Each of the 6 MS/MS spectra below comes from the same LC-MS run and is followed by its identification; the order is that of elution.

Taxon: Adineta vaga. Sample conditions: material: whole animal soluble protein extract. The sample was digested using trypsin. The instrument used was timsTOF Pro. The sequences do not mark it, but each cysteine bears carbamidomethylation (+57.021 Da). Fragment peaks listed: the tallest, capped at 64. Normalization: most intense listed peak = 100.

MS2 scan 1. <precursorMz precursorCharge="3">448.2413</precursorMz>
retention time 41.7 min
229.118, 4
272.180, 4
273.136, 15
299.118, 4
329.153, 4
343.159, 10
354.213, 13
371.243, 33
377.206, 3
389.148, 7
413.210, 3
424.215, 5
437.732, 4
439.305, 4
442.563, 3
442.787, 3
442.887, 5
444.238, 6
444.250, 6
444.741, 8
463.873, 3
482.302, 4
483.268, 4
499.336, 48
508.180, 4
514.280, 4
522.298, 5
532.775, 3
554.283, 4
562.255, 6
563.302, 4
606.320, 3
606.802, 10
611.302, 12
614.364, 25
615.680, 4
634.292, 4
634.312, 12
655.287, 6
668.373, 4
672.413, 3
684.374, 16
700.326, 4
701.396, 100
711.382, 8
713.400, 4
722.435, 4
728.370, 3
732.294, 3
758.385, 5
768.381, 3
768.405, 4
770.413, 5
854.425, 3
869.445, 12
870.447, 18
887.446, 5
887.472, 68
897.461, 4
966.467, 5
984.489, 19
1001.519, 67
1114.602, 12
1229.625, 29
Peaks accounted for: y3 +PVR (371.24), y4 +K (499.34), y5 +D (614.36), y6 +S (701.40), y7 +W (887.47), y7(2+) (444.24), y8 +N (1001.52), y9 +I (1114.60), y10 +D (1229.63), b2 +ID (229.12), y3-NH3 (354.21), y4-NH3 (482.30), y6-NH3 (684.37), y7-NH3 (870.45), y8-NH3 (984.49), y10-H2O(2+) (606.32), y10-NH3(2+) (606.80), precursor-NH3(3+) (442.56), WSD internal (389.15)
Best match: IDINWSDKPVR
Conf.: 0.99
Cleavages seen: 8 of 10

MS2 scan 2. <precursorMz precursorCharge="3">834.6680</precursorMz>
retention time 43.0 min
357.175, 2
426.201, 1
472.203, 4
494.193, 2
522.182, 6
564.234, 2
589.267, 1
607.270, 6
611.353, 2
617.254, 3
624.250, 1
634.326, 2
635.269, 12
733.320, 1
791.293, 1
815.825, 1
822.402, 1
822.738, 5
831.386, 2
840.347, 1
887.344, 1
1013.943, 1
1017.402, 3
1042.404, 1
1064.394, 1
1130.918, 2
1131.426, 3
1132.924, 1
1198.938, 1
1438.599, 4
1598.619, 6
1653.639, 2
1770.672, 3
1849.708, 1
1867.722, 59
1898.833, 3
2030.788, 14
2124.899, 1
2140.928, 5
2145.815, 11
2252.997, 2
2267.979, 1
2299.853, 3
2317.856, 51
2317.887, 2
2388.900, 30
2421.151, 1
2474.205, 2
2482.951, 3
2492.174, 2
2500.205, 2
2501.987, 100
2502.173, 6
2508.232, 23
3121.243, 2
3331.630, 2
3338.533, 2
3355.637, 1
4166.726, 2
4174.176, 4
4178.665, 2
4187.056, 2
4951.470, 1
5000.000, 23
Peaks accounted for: y5 (624.25), y12 (1438.60), y13 +C (1598.62), y15 +GD (1770.67), y16 +P (1867.72), y17 +Y (2030.79), y18 +D (2145.82), y19(2+) +D (1130.92), y20 +G (2317.86), y21 +A (2388.90), b4 (357.18), b5 +D (472.20), b6 +Y (635.27), b10 (1064.39), y13-NH3(2+) (791.29), y16-H2O (1849.71), y20-H2O (2299.85), b6-H2O (617.25), a6 (607.27), precursor (2501.99), y19(2+)+i (1131.43)
Best match: IAGDDYPGDCPYHGSCIEGMCK
Conf.: 0.90
Cleavages seen: 10 of 21

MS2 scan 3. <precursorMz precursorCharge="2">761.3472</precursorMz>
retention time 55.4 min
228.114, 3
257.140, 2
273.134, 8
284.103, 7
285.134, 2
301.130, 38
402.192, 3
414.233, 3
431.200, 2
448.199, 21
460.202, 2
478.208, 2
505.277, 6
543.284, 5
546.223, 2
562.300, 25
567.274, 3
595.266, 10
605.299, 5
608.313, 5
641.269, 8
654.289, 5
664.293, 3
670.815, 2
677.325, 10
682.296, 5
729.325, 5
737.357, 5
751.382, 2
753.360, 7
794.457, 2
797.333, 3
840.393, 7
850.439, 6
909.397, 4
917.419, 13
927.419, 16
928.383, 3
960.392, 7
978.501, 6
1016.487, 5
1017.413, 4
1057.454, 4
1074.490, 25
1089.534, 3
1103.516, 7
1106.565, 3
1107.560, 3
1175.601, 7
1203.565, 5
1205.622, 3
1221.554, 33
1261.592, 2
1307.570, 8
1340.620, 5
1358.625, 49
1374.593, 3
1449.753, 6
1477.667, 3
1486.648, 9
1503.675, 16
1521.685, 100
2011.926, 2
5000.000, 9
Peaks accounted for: y4 (505.28), y5 +G (562.30), y6 +D (677.33), y7 +Y (840.39), y8 +S (927.42), y9 +F (1074.49), y10 +F (1221.55), y11 +H (1358.63), b2 +YH (301.13), b3 +F (448.20), b4 +F (595.27), b5 +S (682.30), b7 +YD (960.39), b8 +G (1017.41), y8-H2O (909.40), y9-NH3 (1057.45), y10-H2O (1203.57), y11-H2O (1340.62), y11-H2O(2+) (670.82), b5-H2O (664.29), a2 (273.13), a4 (567.27), precursor (1521.69), HF-CO internal (257.14), HF internal (285.13)
Best match: YHFFSYDGPNFK
Conf.: 0.99
Cleavages seen: 8 of 11

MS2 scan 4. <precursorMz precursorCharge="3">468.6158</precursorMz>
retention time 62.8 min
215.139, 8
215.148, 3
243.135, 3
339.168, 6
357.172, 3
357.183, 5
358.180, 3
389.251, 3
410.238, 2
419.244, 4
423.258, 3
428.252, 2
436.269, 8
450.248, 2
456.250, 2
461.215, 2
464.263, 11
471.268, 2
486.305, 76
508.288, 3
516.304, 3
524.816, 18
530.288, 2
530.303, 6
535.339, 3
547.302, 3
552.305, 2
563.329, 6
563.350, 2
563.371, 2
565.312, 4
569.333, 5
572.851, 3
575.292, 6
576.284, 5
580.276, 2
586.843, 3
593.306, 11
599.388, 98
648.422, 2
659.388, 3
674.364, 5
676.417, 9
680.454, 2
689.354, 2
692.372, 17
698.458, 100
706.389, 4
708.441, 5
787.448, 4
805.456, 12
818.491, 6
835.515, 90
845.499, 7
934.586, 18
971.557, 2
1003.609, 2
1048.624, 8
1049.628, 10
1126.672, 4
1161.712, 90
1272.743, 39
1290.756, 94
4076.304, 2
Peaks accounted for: y3 +ITR (389.25), y4 +P (486.31), y5 +L (599.39), y6 +V (698.46), y7 +H (835.52), y8 +V (934.59), y9 +N (1048.62), y9(2+) (524.82), y10 +L (1161.71), y11 +E (1290.76), b2 +LE (243.14), b5 +LNV (569.33), b6 +H (706.39), b7 +V (805.46), y7-NH3 (818.49), y9-NH3(2+) (516.30), y10-NH3(2+) (572.85), y11-H2O (1272.74), b5-NH3 (552.31), b7-H2O (787.45), a2 (215.14), NVHV internal (450.25), LNVH internal (464.26), y9+i (1049.63)
Best match: LELNVHVLPITR
Conf.: 0.99
Cleavages seen: 9 of 11

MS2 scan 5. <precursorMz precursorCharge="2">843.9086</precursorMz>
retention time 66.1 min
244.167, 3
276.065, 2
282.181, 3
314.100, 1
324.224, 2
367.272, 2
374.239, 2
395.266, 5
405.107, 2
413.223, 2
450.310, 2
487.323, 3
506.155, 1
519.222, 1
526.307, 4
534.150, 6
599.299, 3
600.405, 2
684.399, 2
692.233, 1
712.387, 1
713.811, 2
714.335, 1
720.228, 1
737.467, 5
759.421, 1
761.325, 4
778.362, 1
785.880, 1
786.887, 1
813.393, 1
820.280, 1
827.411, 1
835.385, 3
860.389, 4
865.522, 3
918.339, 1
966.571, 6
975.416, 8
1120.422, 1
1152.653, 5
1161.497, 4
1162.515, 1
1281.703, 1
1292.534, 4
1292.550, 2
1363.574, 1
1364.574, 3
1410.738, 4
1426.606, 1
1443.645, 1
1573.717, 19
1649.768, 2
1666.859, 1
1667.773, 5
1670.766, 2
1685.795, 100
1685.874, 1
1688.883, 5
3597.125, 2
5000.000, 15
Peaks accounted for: y2 +PK (244.17), y4 +CD (519.22), y6 +NQ (761.33), y7 +V (860.39), y8 +D (975.42), y9 +W (1161.50), y10 +M (1292.53), y11 +A (1363.57), y13 +PL (1573.72), b3 +IPL (324.22), b4 +A (395.27), b5 +M (526.31), b6 +W (712.39), b7 +D (827.41), b12 (1443.65), y13-H2O(2+) (778.36), b12-NH3 (1426.61), a4 (367.27), precursor-NH3(2+) (835.39), PLA internal (282.18), PLAM internal (413.22), PLAMW internal (599.30)
Best match: IPLAMWDVNQCDPK
Conf.: 0.99
Cleavages seen: 9 of 13

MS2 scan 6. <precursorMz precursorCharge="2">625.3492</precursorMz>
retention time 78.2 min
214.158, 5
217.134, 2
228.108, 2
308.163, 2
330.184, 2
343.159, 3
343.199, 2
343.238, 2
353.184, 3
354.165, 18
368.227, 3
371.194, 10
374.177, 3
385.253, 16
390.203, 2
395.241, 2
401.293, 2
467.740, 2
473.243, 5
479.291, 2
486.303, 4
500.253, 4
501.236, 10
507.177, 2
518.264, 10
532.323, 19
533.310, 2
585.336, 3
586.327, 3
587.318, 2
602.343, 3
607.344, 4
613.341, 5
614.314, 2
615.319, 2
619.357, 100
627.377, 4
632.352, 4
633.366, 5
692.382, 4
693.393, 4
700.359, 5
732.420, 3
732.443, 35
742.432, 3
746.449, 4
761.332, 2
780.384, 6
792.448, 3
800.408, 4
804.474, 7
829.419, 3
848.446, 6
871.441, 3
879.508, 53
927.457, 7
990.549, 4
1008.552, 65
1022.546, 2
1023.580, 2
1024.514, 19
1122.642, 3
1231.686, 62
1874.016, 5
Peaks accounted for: y3 +PIR (385.25), y4 +F (532.32), y5 +S (619.36), y6 +I (732.44), y7 +F (879.51), y8 +E (1008.55), b3 +QLE (371.19), b4 +F (518.26), y3-NH3 (368.23), y8-H2O (990.55), b3-H2O (353.18), b3-NH3 (354.17), b4-H2O (500.25), b4-NH3 (501.24), b5-H2O (613.34), b5-NH3 (614.31), b6-H2O (700.36), a2 (214.16), a3 (343.20), LEF internal (390.20)
Best match: QLEFISFPIR
Conf.: 0.99
Cleavages seen: 6 of 9